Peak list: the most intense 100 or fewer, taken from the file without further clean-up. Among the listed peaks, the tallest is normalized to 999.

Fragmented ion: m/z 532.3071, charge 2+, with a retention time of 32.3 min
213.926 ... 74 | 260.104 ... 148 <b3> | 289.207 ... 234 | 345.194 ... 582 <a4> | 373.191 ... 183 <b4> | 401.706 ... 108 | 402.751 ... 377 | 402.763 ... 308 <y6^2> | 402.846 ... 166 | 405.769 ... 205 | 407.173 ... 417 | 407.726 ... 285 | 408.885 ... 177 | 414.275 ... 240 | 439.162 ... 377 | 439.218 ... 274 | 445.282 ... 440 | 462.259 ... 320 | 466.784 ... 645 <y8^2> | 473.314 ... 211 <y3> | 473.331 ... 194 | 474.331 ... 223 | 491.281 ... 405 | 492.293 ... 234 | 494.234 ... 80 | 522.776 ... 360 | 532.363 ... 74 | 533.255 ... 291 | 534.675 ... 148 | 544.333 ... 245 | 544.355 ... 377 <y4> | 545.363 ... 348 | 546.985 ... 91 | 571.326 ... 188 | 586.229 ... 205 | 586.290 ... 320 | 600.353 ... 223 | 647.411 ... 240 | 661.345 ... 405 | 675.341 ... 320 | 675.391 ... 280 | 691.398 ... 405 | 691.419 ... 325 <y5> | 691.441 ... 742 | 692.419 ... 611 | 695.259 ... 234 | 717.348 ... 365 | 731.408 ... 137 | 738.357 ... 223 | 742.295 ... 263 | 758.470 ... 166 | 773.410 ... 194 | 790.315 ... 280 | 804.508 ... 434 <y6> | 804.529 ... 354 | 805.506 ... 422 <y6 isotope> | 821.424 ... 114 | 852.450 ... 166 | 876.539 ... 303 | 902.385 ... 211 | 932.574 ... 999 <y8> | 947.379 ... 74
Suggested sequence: MGALFAK[Carbamidomethyl]LR (70%)
Measured neutral mass: 1062.600 Da

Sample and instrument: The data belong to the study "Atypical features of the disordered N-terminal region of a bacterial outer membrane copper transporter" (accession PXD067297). Biological source: Caulobacter vibrioides NA1000. Recorded for this sample: strain: NA1000; medium: PYE. The digest was prepared with trypsin. Data were collected on timsTOF Pro.